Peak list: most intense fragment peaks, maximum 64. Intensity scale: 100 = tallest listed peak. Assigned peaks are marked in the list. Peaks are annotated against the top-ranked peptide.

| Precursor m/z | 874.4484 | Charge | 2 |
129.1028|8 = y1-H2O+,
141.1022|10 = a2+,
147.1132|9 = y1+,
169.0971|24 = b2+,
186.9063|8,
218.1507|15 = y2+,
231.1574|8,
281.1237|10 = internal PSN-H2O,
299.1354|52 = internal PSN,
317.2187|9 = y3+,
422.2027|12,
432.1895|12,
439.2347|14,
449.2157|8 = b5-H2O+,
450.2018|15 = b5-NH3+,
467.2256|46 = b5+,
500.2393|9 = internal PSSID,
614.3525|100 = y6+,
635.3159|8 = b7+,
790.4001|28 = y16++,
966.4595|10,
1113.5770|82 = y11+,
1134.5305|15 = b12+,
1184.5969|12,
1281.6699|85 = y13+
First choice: PAPSNPAPSSIDPAEVAK
Confidence: fairly confident, 90%
Mods: none
Chemical formula: C76H122N20O27
Calculated monoisotopic mass: 1746.8788 Da
Matched intensity: 87%

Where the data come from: The origin of the sample is Paracoccus denitrificans PD1222. Sample conditions: strain: PD1222; material: cells; time: mid-exponential phase; extract: SDS lysate, tryptic peptides (SP3). Digestion: trypsin. Recorded on Q Exactive.